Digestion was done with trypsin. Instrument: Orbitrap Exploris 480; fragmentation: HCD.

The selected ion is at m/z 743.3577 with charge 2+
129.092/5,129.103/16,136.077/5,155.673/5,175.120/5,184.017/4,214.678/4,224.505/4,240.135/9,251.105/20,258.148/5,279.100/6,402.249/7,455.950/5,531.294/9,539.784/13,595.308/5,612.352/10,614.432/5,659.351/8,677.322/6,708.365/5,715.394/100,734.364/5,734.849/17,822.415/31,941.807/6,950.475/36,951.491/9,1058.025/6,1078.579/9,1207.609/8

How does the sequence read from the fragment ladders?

The 2+ precursor at m/z 743.3577 corresponds to a neutral mass of 1484.701 Da.

From the C-terminus, the y series, with water plus one proton (19.018) as its origin:
y1 175.120: +156.102 = R
y3 402.249: +227.129 = possibly A + R, or L/I + N, or Q + V (order not shown)
y4 531.294: +129.045 = E
y5 659.351: +128.057 = Q
y6 822.415: +163.064 = Y
y7 950.475: +128.060 = Q
y8 1078.579: +128.104 = K
y9 1207.609: +129.030 = E
Whole peptide (MH+) minus the last y ion: 278.10 = possibly D + Y, or F + M (order not shown)

Sequence with mass gaps: <278.10>EKQYQE<227.129>R.

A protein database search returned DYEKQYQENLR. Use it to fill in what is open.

The gap of 278.10 is DY, calculated 278.090.
The gap of 227.129 is NL, calculated 227.127.
Peptide mass: 1484.690 Da (calculated).

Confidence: 99%
Explained peaks:
y1	175.120
y3	402.249
y4	531.294
y5	659.351
y6	822.415
y7	950.475
y8	1078.579
y8 2+	539.784
y9	1207.609
b2	279.100
y9-H2O 2+	595.308
y10-NH3 2+	677.322
a2	251.105
prec-NH3 2+	734.849
int EK-H2O	240.135
int EK	258.148
Y immonium	136.077